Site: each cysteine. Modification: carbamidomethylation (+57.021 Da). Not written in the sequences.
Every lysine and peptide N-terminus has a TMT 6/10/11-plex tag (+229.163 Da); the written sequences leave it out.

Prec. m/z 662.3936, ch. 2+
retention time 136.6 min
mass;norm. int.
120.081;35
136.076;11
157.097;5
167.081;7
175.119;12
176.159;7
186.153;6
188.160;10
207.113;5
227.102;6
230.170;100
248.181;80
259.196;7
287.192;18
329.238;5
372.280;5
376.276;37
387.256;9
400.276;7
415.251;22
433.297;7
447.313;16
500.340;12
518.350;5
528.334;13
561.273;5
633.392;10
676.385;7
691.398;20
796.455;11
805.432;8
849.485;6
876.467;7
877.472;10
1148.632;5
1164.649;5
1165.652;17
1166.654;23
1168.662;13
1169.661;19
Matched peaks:
376.28 → y1
447.31 → y2
633.39 → y3
796.46 → y4
287.19 → b1
415.25 → b2
528.33 → b3
691.40 → b4
877.47 → b5
259.20 → a1
387.26 → a2
500.34 → a3
849.49 → a5
136.08 → imm(Y)
230.17 → intact tag
Leading candidate: GQIYWAK, probability 0.99
Monoisotopic mass: 1322.7753 Da | Mass error: -2.0 ppm | Matched intensity: 49% | Bond coverage: 6 of 6 | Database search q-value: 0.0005 | Species: Homo sapiens | Measured neutral mass: 1322.773 Da | Residues the ladder does not order: none
Further peaks fit a co-eluting peptide: GLFEEAAK [z=2] - b2 400.28, y3 518.35, b4 676.39, b5 805.43, b6 876.47

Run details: Sample origin: Homo sapiens. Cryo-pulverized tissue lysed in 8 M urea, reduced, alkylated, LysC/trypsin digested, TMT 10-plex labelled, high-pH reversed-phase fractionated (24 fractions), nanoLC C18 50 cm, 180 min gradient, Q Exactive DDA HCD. Experimental condition: material: lung tissue; clinical group: never-smoker lung adenocarcinoma without EGFR or ALK alteration; extract: tryptic peptides, high-pH reversed-phase fraction, global proteome; fraction: 21. Digestion of the proteins employed trypsin. Mass spectrometer Q Exactive, fragmentation HCD.